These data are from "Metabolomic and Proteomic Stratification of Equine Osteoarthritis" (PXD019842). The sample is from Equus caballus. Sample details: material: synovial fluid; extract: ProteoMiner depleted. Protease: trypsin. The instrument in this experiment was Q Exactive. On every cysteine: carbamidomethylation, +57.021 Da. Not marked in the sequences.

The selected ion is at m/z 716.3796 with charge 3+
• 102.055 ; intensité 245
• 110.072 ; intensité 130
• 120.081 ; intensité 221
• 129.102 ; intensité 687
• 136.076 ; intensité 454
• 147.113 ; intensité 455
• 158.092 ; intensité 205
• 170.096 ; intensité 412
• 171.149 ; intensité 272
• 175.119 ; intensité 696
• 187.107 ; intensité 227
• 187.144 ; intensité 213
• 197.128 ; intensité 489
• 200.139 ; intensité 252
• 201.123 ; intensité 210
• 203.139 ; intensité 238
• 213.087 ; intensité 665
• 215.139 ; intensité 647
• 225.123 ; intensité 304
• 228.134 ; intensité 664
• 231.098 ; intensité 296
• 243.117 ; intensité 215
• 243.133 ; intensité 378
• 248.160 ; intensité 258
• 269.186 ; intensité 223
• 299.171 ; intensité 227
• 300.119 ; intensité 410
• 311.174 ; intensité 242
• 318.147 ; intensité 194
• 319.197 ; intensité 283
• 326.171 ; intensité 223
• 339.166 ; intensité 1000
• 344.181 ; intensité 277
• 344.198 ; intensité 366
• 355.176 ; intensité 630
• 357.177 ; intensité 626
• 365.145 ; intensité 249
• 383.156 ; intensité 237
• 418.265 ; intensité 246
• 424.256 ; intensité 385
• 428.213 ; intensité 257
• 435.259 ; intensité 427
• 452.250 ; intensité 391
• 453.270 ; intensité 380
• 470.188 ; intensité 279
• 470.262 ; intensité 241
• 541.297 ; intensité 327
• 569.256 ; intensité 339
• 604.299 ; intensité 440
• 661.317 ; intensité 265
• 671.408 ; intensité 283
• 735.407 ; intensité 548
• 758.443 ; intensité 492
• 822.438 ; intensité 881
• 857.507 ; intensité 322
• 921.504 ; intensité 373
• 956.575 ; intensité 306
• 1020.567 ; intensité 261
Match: EINLAPDSTSVVVSGLM[+15.9949]VATK, probability 99%
Modified residues: oxidation on M17
Precursor mass error: -1.0 ppm
Matched intensity: 49%
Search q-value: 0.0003
From protein: Fibronectin (FN1, Q28377)
Observed mass: 2146.117 Da
Marked peaks: 102.055 [a1+]; 129.102 [y1-H2O+]; 147.113 [y1+]; 201.123 [y4-NH3++]; 215.139 [a2+]; 225.123 [b2-H2O+]; 243.133 [b2+]; 248.160 [y2+]; 299.171 [int. NLA]; 300.119 [int. PDS]; 318.147 [int. GLM[+15.9949]]; 319.197 [y3+]; 339.166 [b3-H2O+]; 357.177 [b3+]; 418.265 [y4+]; 452.250 [b4-H2O+]; 470.262 [b4+]; 541.297 [b5+]; 671.408 [y7-CH4SO+]; 735.407 [y7+]; 758.443 [y8-CH4SO+]; 822.438 [y8+]; 857.507 [y9-CH4SO+]; 921.504 [y9+]; 956.575 [y10-CH4SO+]; 1020.567 [y10+]